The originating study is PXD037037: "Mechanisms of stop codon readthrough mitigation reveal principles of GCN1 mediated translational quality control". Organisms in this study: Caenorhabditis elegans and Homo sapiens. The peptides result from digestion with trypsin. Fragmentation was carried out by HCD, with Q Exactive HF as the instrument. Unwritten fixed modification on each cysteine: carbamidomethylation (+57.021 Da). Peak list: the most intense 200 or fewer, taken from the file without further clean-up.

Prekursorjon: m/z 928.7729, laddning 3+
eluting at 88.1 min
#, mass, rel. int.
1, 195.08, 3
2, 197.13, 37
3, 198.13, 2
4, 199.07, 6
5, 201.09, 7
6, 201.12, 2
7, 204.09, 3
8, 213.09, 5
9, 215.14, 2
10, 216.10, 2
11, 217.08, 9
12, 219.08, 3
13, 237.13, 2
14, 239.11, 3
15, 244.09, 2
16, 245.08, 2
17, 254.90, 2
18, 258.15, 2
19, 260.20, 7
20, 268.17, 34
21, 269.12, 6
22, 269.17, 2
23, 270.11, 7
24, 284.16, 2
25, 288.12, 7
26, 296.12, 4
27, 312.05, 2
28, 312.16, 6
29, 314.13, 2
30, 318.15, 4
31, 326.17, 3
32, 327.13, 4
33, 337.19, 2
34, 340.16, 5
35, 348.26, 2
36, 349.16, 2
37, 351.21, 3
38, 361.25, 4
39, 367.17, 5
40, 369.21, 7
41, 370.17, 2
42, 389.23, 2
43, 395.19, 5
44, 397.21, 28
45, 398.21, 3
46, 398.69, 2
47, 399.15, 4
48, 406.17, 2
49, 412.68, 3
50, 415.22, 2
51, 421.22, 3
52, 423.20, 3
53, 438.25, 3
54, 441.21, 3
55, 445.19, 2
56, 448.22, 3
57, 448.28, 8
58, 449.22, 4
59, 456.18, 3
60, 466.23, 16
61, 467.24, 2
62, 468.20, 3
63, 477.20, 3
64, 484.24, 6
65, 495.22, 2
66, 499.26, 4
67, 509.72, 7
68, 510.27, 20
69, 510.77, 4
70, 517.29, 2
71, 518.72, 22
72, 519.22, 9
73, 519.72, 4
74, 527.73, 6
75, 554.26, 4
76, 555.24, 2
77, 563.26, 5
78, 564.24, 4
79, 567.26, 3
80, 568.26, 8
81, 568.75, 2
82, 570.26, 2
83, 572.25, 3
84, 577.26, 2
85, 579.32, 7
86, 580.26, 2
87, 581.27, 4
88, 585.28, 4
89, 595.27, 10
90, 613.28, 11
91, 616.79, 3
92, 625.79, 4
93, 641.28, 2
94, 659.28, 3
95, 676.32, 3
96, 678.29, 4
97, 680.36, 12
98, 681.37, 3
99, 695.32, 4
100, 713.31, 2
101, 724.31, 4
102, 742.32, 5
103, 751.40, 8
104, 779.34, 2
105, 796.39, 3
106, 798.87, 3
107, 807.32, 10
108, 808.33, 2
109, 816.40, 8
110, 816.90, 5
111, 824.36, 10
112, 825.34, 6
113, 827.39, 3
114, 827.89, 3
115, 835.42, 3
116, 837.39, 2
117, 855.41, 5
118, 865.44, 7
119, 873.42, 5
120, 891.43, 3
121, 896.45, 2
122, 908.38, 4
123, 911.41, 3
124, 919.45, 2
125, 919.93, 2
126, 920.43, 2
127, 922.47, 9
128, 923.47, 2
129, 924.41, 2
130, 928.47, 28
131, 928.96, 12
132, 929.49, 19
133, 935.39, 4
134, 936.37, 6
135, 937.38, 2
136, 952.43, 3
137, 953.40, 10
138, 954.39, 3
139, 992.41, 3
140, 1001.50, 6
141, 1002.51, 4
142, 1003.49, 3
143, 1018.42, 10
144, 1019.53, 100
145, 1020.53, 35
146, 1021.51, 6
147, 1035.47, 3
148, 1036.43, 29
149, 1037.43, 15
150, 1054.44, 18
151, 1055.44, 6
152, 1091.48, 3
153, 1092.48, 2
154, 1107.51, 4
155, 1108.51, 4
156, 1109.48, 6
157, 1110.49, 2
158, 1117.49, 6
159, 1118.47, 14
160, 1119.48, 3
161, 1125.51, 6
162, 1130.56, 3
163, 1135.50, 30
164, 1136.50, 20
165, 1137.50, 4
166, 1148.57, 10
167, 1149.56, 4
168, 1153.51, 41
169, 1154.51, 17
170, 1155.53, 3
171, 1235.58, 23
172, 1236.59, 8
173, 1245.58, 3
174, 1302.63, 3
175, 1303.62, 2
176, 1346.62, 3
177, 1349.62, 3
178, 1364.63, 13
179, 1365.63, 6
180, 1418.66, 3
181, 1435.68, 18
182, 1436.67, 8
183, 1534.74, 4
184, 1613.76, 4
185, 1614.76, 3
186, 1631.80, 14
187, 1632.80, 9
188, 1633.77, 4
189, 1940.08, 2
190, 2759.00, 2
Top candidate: QTHVDNEETVPVAESEPGNATMSTLK (99%)
Formula: C115H186N32O46S | Intensity explained: 72% | Bonds covered: 22 of 25 | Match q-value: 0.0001 | Protein: TLC domain-containing protein (CELE_K12H6.6, Q9N5G9) | Organism: Caenorhabditis elegans
Fragment ions: 260.20: y2, 361.25: y3, 448.28: y4, 579.32: y5, 680.36: y6, 751.40: y7, 865.44: y8, 922.47: y9, 1019.53: y10, 510.27: y10++, 1148.57: y11, 1235.58: y12, 1364.63: y13, 1435.68: y14, 1534.74: y15, 1631.80: y16, 816.40: y16++, 367.17: b3, 466.23: b4, 581.27: b5, 695.32: b6, 824.36: b7, 412.68: b7++, 953.40: b8, 477.20: b8++, 1054.44: b9, 527.73: b9++, 1153.51: b10, 577.26: b10++, 625.79: b11++, 1349.62: b12, 1001.50: y10-H2O, 1130.56: y11-H2O, 1346.62: y13-H2O, 1418.66: y14-NH3, 1613.76: y16-H2O, 213.09: b2-NH3, 349.16: b3-H2O, 449.22: b4-NH3, 563.26: b5-H2O, 564.24: b5-NH3, 678.29: b6-NH3, 807.32: b7-NH3, 935.39: b8-H2O, 936.37: b8-NH3, 468.20: b8-H2O++, 1036.43: b9-H2O, 518.72: b9-H2O++, 1135.50: b10-H2O, 568.26: b10-H2O++, 568.75: b10-NH3++, 616.79: b11-H2O++, 438.25: a4, 1125.51: a10, 197.13: internal VP, 199.07: internal ES-H2O, 201.09: internal AE, 201.12: internal TV, 215.14: internal TL, 216.10: internal NE-CO, 217.08: internal ES, 219.08: internal MS, 237.13: internal HV, 239.11: internal TH, 244.09: internal NE, 268.17: internal PVA, 269.12: internal PGN, 270.11: internal AES-H2O, 288.12: internal AES, 340.16: internal PGNA, 397.21: internal PVAE, 441.21: internal PGNAT, 484.24: internal PVAES, 572.25: internal PGNATM, 613.28: internal PVAESE, 198.13: internal VP isotope, 269.17: internal PVA isotope, 398.21: internal PVAE isotope, 467.24: b4 isotope, 510.77: y10++ isotope, 519.22: b9-H2O++ isotope, 519.72: b9-H2O++ 2nd isotope, 681.37: y6 isotope, 816.90: y16++ isotope, 937.38: b8-NH3 isotope, 1002.51: y10-H2O isotope, 1020.53: y10 isotope, 1037.43: b9-H2O isotope, 1055.44: b9 isotope, 1136.50: b10-H2O isotope, 1137.50: b10-H2O 2nd isotope, 1154.51: b10 isotope, 1236.59: y12 isotope, 1365.63: y13 isotope, 1436.67: y14 isotope, 1614.76: y16-H2O isotope, 1632.80: y16 isotope